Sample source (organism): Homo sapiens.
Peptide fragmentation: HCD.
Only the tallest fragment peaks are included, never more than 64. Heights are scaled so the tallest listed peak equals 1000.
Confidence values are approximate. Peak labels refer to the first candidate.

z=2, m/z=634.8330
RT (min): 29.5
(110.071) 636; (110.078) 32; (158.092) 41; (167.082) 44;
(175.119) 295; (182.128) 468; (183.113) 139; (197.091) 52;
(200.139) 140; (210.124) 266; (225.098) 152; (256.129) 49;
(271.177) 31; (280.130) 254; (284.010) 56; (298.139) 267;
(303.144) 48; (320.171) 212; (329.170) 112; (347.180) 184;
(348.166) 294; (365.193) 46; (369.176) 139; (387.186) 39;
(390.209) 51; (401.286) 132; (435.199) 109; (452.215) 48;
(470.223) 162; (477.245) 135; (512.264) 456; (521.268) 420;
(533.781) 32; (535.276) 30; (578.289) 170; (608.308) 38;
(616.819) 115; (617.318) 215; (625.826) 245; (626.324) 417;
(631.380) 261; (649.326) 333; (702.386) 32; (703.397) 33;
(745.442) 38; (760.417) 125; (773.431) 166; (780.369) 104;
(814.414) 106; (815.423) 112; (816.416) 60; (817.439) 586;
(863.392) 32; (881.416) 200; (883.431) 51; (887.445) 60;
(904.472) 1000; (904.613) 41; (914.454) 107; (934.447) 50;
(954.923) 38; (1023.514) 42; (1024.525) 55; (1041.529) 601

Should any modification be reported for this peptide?
None.

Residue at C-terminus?
Arginine, symbol R.

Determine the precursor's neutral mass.
1267.651 Da, i.e. (m/z − 1.00728) × 2.

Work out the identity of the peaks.
y8 904.47, imm. H 110.07, y9 1041.53, y7 817.44, y9-H2O^2 512.26, y9^2 521.27, precursor-NH3^2 626.32, y1 175.12, b3-NH3 348.17, b2-H2O 210.12, y5 631.38, precursor-H2O^2 625.83, b3-H2O 347.18, HS internal 225.10, a2 200.14, y3 401.29, y6 760.42, b4-NH3 435.20, y8-NH3 887.45, b3 365.19, y9-H2O 1023.51, y1-NH3 158.09, y2-NH3 271.18

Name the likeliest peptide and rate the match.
{"QVHSGETEILR": "confident"}